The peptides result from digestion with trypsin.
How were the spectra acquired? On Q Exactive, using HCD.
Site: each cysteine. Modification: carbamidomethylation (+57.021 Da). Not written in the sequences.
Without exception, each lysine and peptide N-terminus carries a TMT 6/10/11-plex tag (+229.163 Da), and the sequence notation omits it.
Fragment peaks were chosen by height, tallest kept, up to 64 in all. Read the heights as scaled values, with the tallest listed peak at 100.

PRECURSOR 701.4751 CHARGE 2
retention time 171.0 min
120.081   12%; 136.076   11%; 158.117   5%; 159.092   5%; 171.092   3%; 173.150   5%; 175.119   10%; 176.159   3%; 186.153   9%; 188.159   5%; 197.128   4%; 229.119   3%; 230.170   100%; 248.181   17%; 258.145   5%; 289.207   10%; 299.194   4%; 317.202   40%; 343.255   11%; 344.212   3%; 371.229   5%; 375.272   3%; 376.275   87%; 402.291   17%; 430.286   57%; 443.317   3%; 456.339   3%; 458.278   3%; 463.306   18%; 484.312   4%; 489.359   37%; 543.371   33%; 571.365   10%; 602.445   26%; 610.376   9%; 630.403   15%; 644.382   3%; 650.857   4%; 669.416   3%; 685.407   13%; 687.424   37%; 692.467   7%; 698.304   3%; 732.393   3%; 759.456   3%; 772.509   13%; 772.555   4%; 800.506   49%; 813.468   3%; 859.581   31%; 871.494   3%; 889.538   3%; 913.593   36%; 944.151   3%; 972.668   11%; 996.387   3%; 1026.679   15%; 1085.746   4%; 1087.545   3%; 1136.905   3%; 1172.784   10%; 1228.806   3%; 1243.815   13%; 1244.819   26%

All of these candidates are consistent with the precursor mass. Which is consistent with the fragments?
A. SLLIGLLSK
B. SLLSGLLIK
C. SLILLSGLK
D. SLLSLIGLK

Which one? B, SLLSGLLIK. Count the b and y ions that match: 9 for A, 15 for B, 10 for C and 12 for D.

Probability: 99%
Ion assignments: intact tag (230.170), internal LSG (258.145), a_1 (289.207), b_1 (317.202), internal LLSG (371.229), y_1 (376.275), a_2 (402.291), b_2 (430.286), y_2 (489.359), b_3 (543.371), y_3 (602.445), b_4 (630.403), b_5-H2O (669.416), b_5 (687.424), precursor-H2O²⁺ (692.467), a_6 (772.509), y_5 (772.555), b_6 (800.506), y_6 (859.581), b_7 (913.593), y_7 (972.668), b_8 (1026.679), y_8 (1085.746)